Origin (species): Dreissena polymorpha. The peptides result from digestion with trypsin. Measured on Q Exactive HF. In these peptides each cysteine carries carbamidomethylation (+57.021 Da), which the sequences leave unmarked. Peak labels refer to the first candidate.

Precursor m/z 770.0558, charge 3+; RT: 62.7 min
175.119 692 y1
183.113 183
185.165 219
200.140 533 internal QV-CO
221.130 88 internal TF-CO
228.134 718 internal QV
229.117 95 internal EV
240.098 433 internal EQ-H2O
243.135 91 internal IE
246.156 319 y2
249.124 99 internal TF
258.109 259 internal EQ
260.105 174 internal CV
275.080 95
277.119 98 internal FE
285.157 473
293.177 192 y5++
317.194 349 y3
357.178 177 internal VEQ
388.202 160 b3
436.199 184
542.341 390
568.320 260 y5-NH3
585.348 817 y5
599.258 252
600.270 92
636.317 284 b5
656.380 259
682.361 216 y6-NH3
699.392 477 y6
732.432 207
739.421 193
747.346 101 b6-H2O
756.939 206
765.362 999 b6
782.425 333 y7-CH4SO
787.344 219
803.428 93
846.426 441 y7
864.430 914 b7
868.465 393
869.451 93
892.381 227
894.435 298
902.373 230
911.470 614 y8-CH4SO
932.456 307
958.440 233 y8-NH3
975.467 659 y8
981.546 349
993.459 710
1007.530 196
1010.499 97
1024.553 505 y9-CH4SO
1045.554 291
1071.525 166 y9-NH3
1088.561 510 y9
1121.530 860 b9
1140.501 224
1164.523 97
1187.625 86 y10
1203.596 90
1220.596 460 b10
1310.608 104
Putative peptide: KCVTFEVEQVIEM(+15.99)NPK(+43.01)AAR
Confidence: 0.90
PTMs: oxidation on M13 and carbamylation on K16; Formula: C98H162N28O32S2; Calculated mass: 2307.1351 Da; Share of listed intensity explained: 66%; Bond coverage: 13 of 18; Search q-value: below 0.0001; Neutral mass: 2307.146 Da; Order not shown by the fragments: K1-V3, T4-F5, E8-Q9, P15-K16